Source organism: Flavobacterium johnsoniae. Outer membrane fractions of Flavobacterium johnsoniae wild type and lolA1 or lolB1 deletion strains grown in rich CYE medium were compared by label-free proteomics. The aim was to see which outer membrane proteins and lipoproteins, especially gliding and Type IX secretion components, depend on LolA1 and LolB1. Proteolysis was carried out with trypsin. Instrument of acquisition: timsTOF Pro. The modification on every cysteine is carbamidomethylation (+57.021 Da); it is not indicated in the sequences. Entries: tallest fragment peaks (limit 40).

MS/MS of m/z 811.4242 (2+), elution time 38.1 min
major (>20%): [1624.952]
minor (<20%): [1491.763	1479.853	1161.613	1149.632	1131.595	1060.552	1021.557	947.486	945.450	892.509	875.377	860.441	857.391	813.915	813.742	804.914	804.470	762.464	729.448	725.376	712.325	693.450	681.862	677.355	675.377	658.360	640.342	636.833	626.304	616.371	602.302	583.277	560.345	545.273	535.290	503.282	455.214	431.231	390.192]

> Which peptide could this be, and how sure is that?
ELTEQEYLLLQDK, 99%

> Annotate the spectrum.
390.192 (y3+); 503.282 (y4+); 616.371 (y5+); 729.448 (y6+); 892.509 (y7+); 1021.557 (y8+); 1149.632 (y9+); 1131.595 (y9-H2O+); 455.214 (b4-H2O+); 583.277 (b5-H2O+); 712.325 (b6-H2O+); 875.377 (b7-H2O+)

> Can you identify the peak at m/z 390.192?
The m/z 390.192 peak is y3+, meaning the last 3 residues (QDK), charge 1+.